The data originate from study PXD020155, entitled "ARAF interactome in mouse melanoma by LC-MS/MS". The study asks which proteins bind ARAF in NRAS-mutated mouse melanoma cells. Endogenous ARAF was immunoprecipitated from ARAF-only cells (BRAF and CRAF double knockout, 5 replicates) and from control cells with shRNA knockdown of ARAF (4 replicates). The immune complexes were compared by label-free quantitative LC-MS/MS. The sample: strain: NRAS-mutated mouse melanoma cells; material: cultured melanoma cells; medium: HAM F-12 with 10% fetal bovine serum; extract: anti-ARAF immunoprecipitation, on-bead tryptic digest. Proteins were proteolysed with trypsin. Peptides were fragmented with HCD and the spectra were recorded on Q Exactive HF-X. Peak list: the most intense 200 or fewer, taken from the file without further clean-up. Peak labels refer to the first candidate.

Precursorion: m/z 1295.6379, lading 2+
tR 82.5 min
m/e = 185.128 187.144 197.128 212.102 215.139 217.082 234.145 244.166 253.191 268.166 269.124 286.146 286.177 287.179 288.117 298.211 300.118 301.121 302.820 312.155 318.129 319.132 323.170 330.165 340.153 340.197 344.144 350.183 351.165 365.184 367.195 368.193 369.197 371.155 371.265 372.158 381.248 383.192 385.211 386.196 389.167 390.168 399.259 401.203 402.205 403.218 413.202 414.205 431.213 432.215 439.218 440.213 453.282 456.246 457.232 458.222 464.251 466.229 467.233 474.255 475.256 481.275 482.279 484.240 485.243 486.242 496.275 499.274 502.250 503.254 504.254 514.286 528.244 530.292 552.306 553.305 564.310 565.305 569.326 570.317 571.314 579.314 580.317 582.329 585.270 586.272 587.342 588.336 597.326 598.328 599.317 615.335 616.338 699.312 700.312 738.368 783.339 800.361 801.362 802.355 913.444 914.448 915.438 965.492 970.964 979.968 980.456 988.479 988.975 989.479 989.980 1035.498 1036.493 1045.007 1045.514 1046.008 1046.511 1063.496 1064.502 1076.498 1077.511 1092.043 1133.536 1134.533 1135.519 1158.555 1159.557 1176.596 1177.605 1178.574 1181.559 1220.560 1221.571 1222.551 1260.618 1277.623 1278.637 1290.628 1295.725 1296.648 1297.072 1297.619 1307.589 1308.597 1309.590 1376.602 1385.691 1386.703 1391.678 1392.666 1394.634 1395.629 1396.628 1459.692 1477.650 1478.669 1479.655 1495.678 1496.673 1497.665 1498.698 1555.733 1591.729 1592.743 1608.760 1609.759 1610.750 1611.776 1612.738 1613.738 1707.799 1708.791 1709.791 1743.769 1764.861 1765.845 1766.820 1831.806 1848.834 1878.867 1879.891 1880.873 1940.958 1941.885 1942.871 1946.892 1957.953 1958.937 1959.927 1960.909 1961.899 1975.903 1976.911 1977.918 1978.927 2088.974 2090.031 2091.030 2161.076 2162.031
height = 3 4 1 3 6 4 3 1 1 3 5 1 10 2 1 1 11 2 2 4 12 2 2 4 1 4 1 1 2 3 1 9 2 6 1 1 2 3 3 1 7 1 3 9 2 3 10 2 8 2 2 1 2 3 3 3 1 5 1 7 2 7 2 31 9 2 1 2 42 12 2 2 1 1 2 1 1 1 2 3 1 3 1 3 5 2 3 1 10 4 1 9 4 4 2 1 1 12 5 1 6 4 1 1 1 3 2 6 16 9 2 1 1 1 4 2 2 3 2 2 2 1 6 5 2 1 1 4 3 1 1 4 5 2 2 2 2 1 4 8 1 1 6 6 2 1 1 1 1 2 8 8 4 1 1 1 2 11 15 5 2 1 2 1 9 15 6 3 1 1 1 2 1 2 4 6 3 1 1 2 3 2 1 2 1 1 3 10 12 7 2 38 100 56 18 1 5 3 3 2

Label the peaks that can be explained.
234.145 (y2 +SK) | 365.184 (y3 +M) | 528.244 (y4 +Y) | 585.270 (y5 +G) | 699.312 (y6 +N) | 800.361 (y7 +T) | 913.444 (y8 +I) | 1076.498 (y9 +Y) | 1133.536 (y10 +G) | 1220.560 (y11 +S) | 1307.589 (y12 +S) | 1394.634 (y13 +S) | 1495.678 (y14 +T) | 1608.760 (y15 +I) | 1764.861 (y17 +GV) | 1878.867 (y18 +N) | 988.479 (y19++ +P) | 1045.007 (y20++ +I) | 217.082 (b2 +TD) | 318.129 (b3 +T) | 431.213 (b4 +I) | 502.250 (b5 +A) | 615.335 (b6 +I) | 783.339 (y7-NH3) | 1376.602 (y13-H2O) | 1477.650 (y14-H2O) | 1591.729 (y15-NH3) | 1957.953 (y19-H2O) | 1958.937 (y19-NH3) | 979.968 (y19-NH3++) | 300.118 (b3-H2O) | 413.202 (b4-H2O) | 484.240 (b5-H2O) | 597.326 (b6-H2O) | 965.492 (b10-NH3) | 403.218 (a4) | 474.255 (a5) | 587.342 (a6) | 268.166 (int(TIA-H2O)) | 269.124 (int(PNG)) | 286.177 (int(TIA)) | 298.211 (int(IAI)) | 312.155 (int(DTI-H2O)) | 330.165 (int(DTI)) | 368.193 (int(PNGV)) | 399.259 (int(TIAI)) | 401.203 (int(DTIA)) | 481.275 (int(PNGVI)) | 287.179 (int(TIA) 13C) | 301.121 (b3-H2O 13C) | 319.132 (b3 13C) | 369.197 (int(PNGV) 13C) | 402.205 (int(DTIA) 13C) | 414.205 (b4-H2O 13C) | 432.215 (b4 13C) | 475.256 (a5 13C) | 482.279 (int(PNGVI) 13C) | 485.243 (b5-H2O 13C) | 486.242 (b5-H2O 13C2) | 503.254 (b5 13C) | 504.254 (b5 13C2) | 586.272 (y5 13C) | 598.328 (b6-H2O 13C) | 616.338 (b6 13C) | 700.312 (y6 13C) | 801.362 (y7 13C) | 914.448 (y8 13C) | 1134.533 (y10 13C) | 1221.571 (y11 13C) | 1308.597 (y12 13C) | 1309.590 (y12 13C2) | 1395.629 (y13 13C) | 1396.628 (y13 13C2) | 1496.673 (y14 13C) | 1497.665 (y14 13C2) | 1592.743 (y15-NH3 13C) | 1609.759 (y15 13C) | 1610.750 (y15 13C2) | 1959.927 (y19-NH3 13C)

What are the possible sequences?
- TDTIAIPNGVITSSSGYITNGYMSK (firm, 99%)

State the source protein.
FMR1-interacting protein NUFIP2 (Nufip2, Q5F2E7), residues 182 to 206.

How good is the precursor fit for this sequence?
m/z (calc) = 1295.6389; error = -0.8 ppm.

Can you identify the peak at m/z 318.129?
For m/z 318.129, the assignment is b3: the first 3 residues (TDT), charge 1+.